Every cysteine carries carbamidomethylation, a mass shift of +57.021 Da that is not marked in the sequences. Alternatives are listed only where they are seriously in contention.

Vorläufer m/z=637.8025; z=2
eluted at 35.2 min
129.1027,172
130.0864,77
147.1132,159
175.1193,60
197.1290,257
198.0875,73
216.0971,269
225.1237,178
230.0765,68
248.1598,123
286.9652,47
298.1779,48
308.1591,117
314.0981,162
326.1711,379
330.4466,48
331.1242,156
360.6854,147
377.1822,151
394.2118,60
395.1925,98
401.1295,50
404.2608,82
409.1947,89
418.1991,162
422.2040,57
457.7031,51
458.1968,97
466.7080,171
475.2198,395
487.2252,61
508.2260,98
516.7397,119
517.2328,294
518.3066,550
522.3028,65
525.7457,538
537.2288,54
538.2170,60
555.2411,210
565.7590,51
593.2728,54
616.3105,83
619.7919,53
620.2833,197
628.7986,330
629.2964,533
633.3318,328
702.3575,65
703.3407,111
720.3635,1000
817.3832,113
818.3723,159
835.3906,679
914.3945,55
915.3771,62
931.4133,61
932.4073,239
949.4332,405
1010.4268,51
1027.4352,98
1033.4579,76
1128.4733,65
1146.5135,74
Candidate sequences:
  (-17.03)-QLTNDSDNRTK, high
Modifications: cyclisation to pyroglutamate on the N-terminus
Formula: C50H83N17O22
Monoisotopic mass: 1273.5899 Da
Backbone bonds with an ion: 9 of 10
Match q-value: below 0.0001
Organism: Staphylococcus aureus
Neutral mass: 1273.590 Da
Marked peaks:
129.1027,172 <y_1-H2O>
130.0864,77 <y_1-NH3>
147.1132,159 <y_1>
175.1193,60 <unknown>
197.1290,257 <a_2>
198.0875,73 <int TN-H2O>
216.0971,269 <int TN>
225.1237,178 <b_2>
230.0765,68 <int ND>
248.1598,123 <y_2>
286.9652,47 <unknown>
298.1779,48 <a_3>
308.1591,117 <b_3-H2O>
314.0981,162 <unknown>
326.1711,379 <b_3>
330.4466,48 <unknown>
331.1242,156 <int TND>
360.6854,147 <y_6++>
377.1822,151 <unknown>
394.2118,60 <unknown>
395.1925,98 <unknown>
401.1295,50 <unknown>
404.2608,82 <y_3>
409.1947,89 <y_7-H2O++>
418.1991,162 <y_7++>
422.2040,57 <b_4-H2O>
457.7031,51 <unknown>
458.1968,97 <unknown>
466.7080,171 <y_8-NH3++>
475.2198,395 <y_8++>
487.2252,61 <int DNRT>
508.2260,98 <unknown>
516.7397,119 <y_9-H2O++>
517.2328,294 <y_9-NH3++>
518.3066,550 <y_4>
522.3028,65 <unknown>
525.7457,538 <y_9++>
537.2288,54 <b_5-H2O>
538.2170,60 <b_5-NH3>
555.2411,210 <b_5>
565.7590,51 <unknown>
593.2728,54 <unknown>
616.3105,83 <y_5-NH3>
619.7919,53 <unknown>
620.2833,197 <unknown>
628.7986,330 <precursor-H2O++>
629.2964,533 <unknown>
633.3318,328 <y_5>
702.3575,65 <y_6-H2O>
703.3407,111 <y_6-NH3>
720.3635,1000 <y_6>
817.3832,113 <y_7-H2O>
818.3723,159 <unknown>
835.3906,679 <y_7>
914.3945,55 <unknown>
915.3771,62 <unknown>
931.4133,61 <unknown>
932.4073,239 <y_8-NH3>
949.4332,405 <y_8>
1010.4268,51 <b_9-NH3>
1027.4352,98 <b_9>
1033.4579,76 <y_9-NH3>
1128.4733,65 <unknown>
1146.5135,74 <unknown>

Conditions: organism=Staphylococcus aureus. Cytoplasmic protein extracts from cells grown 6 h, trypsin digestion, label-free spectral count nanoLC-MS/MS (TripleTOF 5600 or Q Exactive), in triplicate. Sample conditions: material: cytoplasmic proteins; method: label-free nanoLC-MS/MS. Proteins were cut into peptides with trypsin.